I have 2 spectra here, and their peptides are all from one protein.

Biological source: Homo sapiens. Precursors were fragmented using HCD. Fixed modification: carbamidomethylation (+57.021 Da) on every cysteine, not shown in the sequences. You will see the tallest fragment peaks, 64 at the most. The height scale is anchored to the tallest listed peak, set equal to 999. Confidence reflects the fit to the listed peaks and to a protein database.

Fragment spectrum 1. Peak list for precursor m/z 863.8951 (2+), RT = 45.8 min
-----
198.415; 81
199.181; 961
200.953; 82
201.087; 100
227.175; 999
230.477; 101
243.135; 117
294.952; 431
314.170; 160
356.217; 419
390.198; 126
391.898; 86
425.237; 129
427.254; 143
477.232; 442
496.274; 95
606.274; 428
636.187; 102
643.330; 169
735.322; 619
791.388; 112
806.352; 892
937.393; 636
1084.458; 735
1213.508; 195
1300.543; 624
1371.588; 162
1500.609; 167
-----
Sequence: LLEASEFMAEESNEK
Estimated confidence: 99%
Ion assignments: y3 at 390.198; y4 at 477.232; y5 at 606.274; y6 at 735.322; y7 at 806.352; y8 at 937.393; y9 at 1084.458; y10 at 1213.508; y11 at 1300.543; y12 at 1371.588; y13 at 1500.609; b2 at 227.175; b3 at 356.217; b4 at 427.254; b6 at 643.330; b5-H2O at 496.274; a2 at 199.181; int. EA at 201.087; int. LE at 243.135; int. LEA at 314.170

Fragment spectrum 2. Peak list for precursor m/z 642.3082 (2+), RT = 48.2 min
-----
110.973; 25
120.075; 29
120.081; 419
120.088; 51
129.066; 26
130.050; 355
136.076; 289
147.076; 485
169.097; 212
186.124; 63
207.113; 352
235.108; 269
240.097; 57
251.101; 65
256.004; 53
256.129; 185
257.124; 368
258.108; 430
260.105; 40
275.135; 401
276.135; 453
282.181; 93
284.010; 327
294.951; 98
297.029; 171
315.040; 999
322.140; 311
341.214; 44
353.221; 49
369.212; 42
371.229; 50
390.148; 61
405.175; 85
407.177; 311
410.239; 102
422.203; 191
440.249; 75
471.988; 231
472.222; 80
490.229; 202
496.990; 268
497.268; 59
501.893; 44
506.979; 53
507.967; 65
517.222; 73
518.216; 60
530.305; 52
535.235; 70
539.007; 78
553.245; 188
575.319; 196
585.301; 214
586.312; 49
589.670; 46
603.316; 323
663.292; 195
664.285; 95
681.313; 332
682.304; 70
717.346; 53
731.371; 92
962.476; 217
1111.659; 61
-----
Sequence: AYSPAIQMFQQ
Estimated confidence: 99%
Ion assignments: y1 at 147.076; y2 at 275.135; y3 at 422.203; y4 at 553.245; y8 at 962.476; b2 at 235.108; b3 at 322.140; b5 at 490.229; b6 at 603.316; b7 at 731.371; y1-H2O at 129.066; y1-NH3 at 130.050; y2-H2O at 257.124; y2-NH3 at 258.108; y3-NH3 at 405.175; y4-H2O at 535.235; b5-H2O at 472.222; b6-H2O at 585.301; a2 at 207.113; a6 at 575.319; int. PA at 169.097; int. YS at 251.101; int. SPA at 256.129; int. QM at 260.105; int. FQ at 276.135; int. PAI at 282.181; int. SPAI at 369.212; int. QMF at 407.177; int. PAIQ at 410.239; F immonium at 120.081; Y immonium at 136.076

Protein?
UDP-glucose:glycoprotein glucosyltransferase 2 (UGGT2, Q9NYU1).